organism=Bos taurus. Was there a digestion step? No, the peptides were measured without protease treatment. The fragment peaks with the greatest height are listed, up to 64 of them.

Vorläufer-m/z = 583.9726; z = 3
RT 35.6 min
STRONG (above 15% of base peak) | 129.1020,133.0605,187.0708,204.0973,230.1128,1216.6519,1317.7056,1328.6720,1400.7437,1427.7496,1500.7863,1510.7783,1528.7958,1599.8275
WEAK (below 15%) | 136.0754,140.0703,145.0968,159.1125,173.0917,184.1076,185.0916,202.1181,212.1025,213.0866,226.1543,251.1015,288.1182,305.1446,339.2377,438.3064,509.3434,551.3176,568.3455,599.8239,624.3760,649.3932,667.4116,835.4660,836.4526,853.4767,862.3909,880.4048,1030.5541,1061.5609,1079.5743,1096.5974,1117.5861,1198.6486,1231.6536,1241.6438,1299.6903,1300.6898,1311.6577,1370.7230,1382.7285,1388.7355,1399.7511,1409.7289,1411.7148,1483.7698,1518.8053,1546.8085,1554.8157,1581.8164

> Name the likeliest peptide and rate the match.
QTPKIVADKDYSVTAN
Est. probability: 99%
Not ruled out: none

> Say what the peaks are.
133.0605 y(1), 136.0754 Imm-Y, 145.0968 internal TA-28, 173.0917 internal TA, 187.0708 y(2)-17, 202.1181 a(2), 204.0973 y(2), 212.1025 b(2)-18, 213.0866 b(2)-17, 226.1543 internal PK, 230.1128 b(2), 251.1015 internal YS, 288.1182 y(3)-17, 305.1446 y(3), 339.2377 internal PKI, 438.3064 internal PKIV, 509.3434 internal PKIVA, 551.3176 b(5)-17, 568.3455 b(5), 667.4116 b(6), 835.4660 b(8)-18, 836.4526 b(8)-17, 853.4767 b(8), 880.4048 y(8)-17, 1079.5743 b(10)-17, 1096.5974 b(10), 1241.6438 b(11)-18, 1328.6720 b(12)-18, 1427.7496 b(13)-18, 1518.8053 a(14), 1528.7958 b(14)-18, 1546.8085 b(14), 1599.8275 b(15)-18

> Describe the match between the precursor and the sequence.
Referenced to the computed m/z of 583.9721, the error is +0.9 ppm.